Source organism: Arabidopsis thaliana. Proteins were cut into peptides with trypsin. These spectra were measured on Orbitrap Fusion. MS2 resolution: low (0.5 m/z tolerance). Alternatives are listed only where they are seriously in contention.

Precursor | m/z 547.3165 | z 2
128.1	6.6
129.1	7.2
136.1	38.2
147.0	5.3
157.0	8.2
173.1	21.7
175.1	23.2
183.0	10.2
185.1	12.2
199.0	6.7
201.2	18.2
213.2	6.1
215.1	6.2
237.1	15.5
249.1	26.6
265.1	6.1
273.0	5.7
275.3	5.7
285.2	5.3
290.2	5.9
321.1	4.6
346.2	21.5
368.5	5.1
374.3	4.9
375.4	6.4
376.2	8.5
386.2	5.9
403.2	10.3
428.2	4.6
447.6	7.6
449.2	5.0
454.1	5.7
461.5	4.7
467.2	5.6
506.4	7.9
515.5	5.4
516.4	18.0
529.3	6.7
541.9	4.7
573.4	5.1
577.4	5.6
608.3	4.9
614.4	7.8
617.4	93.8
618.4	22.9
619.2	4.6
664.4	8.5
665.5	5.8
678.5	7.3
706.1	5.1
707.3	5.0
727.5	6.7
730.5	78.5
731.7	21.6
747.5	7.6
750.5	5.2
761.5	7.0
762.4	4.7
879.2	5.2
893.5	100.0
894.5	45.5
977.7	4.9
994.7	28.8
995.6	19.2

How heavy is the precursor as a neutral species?
Mass (neutral) 1092.618 Da, computed as (m/z − 1.00728) × 2.

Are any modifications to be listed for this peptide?
Modifications to report: none.

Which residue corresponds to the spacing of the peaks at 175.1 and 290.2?
Gap 115.1: aspartate (D), residue mass 115.0.

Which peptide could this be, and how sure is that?
1. VTYITLLDR	99%

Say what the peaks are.
  175.1 y1
  290.2 y2
  403.2 y3
  516.4 y4
  617.4 y5
  730.5 y6
  893.5 y7
  994.7 y8
  201.2 b2
  157.0 y1-H2O
  386.2 y3-NH3
  183.0 b2-H2O
  346.2 b3-H2O
  173.1 a2
  136.1 imm(Y)
  618.4 y5 iso1
  894.5 y7 iso1
  995.6 y8 iso1

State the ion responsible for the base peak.
The signal at m/z 893.5 corresponds to y7, namely the last 7 residues (YITLLDR), charge 1+.

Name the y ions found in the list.
y1, y2, y3, y4, y5, y6, y7 and y8.